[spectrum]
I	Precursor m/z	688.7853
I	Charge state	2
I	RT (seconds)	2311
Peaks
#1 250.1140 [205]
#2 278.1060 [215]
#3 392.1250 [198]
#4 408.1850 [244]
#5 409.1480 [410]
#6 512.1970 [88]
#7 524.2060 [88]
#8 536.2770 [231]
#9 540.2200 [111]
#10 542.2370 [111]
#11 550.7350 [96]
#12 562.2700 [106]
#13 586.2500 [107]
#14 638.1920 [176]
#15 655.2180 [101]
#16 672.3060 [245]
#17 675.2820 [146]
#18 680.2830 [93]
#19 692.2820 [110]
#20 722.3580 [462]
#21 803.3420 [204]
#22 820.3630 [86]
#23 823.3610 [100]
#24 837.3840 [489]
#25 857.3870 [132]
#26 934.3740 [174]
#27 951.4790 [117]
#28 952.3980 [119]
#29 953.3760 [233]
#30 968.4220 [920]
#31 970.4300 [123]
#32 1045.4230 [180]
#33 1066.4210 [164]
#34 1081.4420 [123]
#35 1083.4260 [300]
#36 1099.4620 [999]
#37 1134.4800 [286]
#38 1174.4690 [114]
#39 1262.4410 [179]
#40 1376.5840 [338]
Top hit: NYMMDWKNQF, probability 99%
Formula: C62H85N15O17S2
Theoretical neutral mass: 1375.5689 Da
Intensity explained: 60%
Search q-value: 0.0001
Protein match: Cholinesterase (BCHE, P06276)
Residues: 580-589
Neutral mass: 1375.556 Da
Assigned peaks: a2 at 250.1140 | b3-17 at 392.1250 | y3 at 408.1850 | b3 at 409.1480 | y4 at 536.2770 | b5-17 at 638.1920 | b5 at 655.2180 | prec-17^2+ at 680.2830 | y5 at 722.3580 | y6-17 at 820.3630 | y6 at 837.3840 | y7 at 968.4220 | y8-18 at 1081.4420 | b8 at 1083.4260 | y8 at 1099.4620 | prec at 1376.5840

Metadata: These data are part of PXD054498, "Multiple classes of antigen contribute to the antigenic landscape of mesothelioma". Material from Homo sapiens was analysed. Recorded for this sample: material: pleural effusion cells; clinical group: epithelioid malignant pleural mesothelioma; extract: HLA class I peptides (W6/32 immunoprecipitation). Note that the peptides were measured with no protease digestion. The experiment used Bruker Daltonics timsTOF series as its mass spectrometer.